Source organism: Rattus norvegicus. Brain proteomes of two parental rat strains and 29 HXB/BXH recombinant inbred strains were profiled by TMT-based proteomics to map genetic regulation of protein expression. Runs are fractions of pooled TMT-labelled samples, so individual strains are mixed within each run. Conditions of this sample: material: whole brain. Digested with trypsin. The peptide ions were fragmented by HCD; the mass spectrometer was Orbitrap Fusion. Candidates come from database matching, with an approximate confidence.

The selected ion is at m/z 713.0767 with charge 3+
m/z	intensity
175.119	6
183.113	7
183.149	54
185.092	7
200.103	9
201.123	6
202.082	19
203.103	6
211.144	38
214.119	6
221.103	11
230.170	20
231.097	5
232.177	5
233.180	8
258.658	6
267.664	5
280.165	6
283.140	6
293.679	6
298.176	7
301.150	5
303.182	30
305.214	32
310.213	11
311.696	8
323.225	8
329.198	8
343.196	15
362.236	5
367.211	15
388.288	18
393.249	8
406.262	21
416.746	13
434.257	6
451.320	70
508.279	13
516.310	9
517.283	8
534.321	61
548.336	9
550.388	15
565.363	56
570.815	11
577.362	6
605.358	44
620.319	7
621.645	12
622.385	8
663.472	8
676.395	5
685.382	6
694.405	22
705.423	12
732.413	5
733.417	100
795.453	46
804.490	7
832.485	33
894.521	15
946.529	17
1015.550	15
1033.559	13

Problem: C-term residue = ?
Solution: K (lysine).

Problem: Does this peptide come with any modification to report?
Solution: Yes, it is modified: a TMTpro tag on the N-terminus and a TMTpro tag on K14.

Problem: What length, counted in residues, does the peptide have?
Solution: The peptide has 14 residues.

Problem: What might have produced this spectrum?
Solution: [TMTpro]-TQAQVNSPIVTENK[TMTpro]
ID confidence: almost certain

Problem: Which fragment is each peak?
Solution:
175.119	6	n/a
183.113	7	VT-18 internal
183.149	54	PI-28 internal
185.092	7	SP internal
200.103	9	QA internal
201.123	6	VT internal
202.082	19	NS internal
203.103	6	TE-28 internal
211.144	38	PI internal
214.119	6	VN internal
221.103	11	n/a
230.170	20	n/a
231.097	5	TE internal
232.177	5	n/a
233.180	8	n/a
258.658	6	n/a
267.664	5	n/a
280.165	6	SPI-18 internal
283.140	6	VNS-18 internal
293.679	6	n/a
298.176	7	SPI internal
301.150	5	VNS internal
303.182	30	n/a
305.214	32	cleaved tag
310.213	11	PIV internal
311.696	8	n/a
323.225	8	n/a
329.198	8	n/a
343.196	15	n/a
362.236	5	n/a
367.211	15	n/a
388.288	18	n/a
393.249	8	n/a
406.262	21	b1
416.746	13	n/a
434.257	6	n/a
451.320	70	y1
508.279	13	n/a
516.310	9	b2-18
517.283	8	n/a
534.321	61	b2
548.336	9	y2-17
550.388	15	n/a
565.363	56	y2
570.815	11	n/a
577.362	6	a3
605.358	44	b3
620.319	7	n/a
621.645	12	n/a
622.385	8	n/a
663.472	8	n/a
676.395	5	y3-18
685.382	6	n/a
694.405	22	y3
705.423	12	a4
732.413	5	n/a
733.417	100	b4
795.453	46	y4
804.490	7	a5
832.485	33	b5
894.521	15	y5
946.529	17	b6
1015.550	15	b7-18
1033.559	13	b7

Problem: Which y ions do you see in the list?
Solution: y1, y2, y3, y4 and y5.